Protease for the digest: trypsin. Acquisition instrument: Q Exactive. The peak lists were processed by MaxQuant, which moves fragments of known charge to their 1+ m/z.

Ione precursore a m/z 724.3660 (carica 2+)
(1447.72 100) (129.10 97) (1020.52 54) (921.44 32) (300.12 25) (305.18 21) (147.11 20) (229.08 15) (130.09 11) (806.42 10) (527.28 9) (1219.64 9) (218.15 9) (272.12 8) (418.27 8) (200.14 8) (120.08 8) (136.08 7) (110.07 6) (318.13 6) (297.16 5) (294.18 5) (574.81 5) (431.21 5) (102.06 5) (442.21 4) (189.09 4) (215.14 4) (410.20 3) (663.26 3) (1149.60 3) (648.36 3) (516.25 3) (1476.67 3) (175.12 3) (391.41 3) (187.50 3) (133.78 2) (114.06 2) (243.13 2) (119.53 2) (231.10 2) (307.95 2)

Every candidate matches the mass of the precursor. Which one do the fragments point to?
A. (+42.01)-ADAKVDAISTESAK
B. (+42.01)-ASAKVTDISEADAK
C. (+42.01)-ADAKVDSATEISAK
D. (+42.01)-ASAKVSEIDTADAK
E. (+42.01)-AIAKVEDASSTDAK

Best fit: C
Matching b and y ions: 12 for A, 4 for B, 14 for C, 4 for D and 3 for E.

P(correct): 99%
Labelled peaks: imm(E) at 102.06, b1 at 114.06, y1-18 at 129.10, y1-17 at 130.09, y1 at 147.11, y2-18 at 200.14, EI-28 internal at 215.14, y2 at 218.15, b2 at 229.08, TE internal at 231.10, EI internal at 243.13, a3 at 272.12, b3 at 300.12, y3 at 305.18, b4-18 at 410.20, y4 at 418.27, TEIS internal at 431.21, b9-18^2+ at 442.21, b5 at 527.28, y11^2+ at 574.81, y6 at 648.36, y8 at 806.42, y9 at 921.44, y10 at 1020.52, y12 at 1219.64, parent at 1447.72